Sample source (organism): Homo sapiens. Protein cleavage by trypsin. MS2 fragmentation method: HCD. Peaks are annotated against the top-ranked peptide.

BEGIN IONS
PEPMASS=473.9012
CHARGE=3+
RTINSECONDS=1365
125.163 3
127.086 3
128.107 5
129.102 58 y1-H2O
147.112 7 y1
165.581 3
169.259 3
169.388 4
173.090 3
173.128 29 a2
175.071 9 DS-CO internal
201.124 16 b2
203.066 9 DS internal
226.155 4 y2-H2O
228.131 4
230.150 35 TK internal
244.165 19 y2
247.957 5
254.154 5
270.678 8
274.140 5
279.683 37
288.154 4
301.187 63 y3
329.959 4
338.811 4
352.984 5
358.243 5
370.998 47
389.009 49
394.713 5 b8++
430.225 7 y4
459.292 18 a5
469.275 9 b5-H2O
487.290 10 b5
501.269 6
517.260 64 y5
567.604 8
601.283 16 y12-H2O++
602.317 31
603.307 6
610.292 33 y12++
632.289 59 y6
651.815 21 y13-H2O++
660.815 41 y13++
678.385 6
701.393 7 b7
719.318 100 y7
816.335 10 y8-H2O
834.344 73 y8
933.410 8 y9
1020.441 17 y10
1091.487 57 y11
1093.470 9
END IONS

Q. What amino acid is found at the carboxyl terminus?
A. K, lysine.

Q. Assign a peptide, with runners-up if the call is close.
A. VTKASVDSDSEGPK
Estimated confidence: firm, 99%

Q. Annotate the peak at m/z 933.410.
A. Identity of m/z 933.410: y9 - the last 9 residues (VDSDSEGPK), charge 1+.

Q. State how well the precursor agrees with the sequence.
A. The deviation from the calculated m/z of 473.9036 is -5.0 ppm.